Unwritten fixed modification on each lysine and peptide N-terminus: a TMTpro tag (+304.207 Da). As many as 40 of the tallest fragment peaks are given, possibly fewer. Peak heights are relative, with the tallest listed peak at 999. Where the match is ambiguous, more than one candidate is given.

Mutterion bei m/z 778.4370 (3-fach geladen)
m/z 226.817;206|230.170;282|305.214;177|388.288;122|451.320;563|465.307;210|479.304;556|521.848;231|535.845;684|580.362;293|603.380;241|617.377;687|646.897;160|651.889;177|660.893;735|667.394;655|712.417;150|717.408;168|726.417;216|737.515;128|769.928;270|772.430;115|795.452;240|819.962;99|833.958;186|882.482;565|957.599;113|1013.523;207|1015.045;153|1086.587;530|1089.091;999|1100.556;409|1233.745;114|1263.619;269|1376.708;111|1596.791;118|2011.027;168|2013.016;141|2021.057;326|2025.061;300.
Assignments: 451.320: y1; 580.362: y2; 667.394: y3; 795.452: y4; 882.482: y5; 1013.523: y6; 1100.556: y7; 1263.619: y8; 1376.708: y9; 1596.791: y11; 737.515: b1; 957.599: b3; 479.304: b3++; 535.845: b4++; 1233.745: b5; 617.377: b5++; 660.893: b6++; 726.417: b7++; 769.928: b8++; 833.958: b9++; 651.889: b6-H2O++; 717.408: b7-H2O++; 772.430: prec-H2O+++; 305.214: whole tag
Ranked matches:
#1 KGYLYSMSQSEK (almost certain)
Modifications: only the fixed ones
Mass error: -1.1 ppm
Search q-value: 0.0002
Source protein: Poxvirus G6 (Bd3605, Q6MHE4)
Stretches of unproven order: G2-Y3

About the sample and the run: Species: Bdellovibrio bacteriovorus HD100. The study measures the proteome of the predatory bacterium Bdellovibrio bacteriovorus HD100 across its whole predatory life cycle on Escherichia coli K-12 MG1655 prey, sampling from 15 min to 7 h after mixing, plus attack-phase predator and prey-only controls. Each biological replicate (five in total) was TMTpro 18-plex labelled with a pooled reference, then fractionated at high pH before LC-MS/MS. The sample: strain: HD100 and K-12 MG1655; material: cell pellet; genotype: wild type; medium: Ca/HEPES buffer. Protein cleavage by trypsin. Which instrument? Orbitrap Fusion Lumos.